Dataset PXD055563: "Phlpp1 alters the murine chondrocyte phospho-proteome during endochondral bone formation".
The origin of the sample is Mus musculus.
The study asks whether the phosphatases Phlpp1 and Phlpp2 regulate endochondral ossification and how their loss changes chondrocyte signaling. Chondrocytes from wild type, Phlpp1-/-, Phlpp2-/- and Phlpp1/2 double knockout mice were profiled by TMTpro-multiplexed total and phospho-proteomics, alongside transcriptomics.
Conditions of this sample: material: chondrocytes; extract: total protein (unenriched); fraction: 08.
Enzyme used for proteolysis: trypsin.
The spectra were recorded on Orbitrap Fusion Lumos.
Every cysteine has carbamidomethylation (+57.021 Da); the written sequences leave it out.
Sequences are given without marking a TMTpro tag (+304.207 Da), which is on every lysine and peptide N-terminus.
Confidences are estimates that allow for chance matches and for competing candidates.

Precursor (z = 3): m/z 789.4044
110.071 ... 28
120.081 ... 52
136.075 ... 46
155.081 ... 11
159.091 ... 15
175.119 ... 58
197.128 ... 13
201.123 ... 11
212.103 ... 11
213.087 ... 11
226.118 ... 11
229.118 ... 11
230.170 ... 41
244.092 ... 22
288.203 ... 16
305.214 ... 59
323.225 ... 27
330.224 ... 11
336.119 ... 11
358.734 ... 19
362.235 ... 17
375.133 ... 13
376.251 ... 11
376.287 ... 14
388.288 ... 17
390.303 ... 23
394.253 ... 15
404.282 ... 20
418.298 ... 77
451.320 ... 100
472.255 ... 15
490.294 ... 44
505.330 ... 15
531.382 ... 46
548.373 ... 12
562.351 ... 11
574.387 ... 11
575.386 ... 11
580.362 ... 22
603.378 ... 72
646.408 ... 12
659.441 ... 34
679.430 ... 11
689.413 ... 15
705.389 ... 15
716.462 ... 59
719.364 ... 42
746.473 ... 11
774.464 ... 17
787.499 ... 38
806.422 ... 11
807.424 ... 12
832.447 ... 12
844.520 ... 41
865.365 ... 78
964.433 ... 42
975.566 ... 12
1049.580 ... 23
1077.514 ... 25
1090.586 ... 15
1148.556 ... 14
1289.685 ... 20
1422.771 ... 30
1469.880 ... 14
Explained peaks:
mz,ion
175.12,y1
865.37,y7
964.43,y8
1077.51,y9
1148.56,y10
362.24,b1
490.29,b2
603.38,b3
716.46,b4
787.50,b5
844.52,b6
975.57,b7
1090.59,b8
1289.69,b10
575.39,a3
375.13,int. MDQ
305.21,whole tag
Top candidate: GQLIAGMDQALVGMCVNER
Match confidence: very high
Other possibilities: n/a
Chemical formula: C92[13C]7H169N27[15N]2O31S3
Bonds covered: 13 of 18
Protein's organism: Mus musculus
Measured neutral mass: 2365.191 Da
Order not shown by the fragments: G13-E18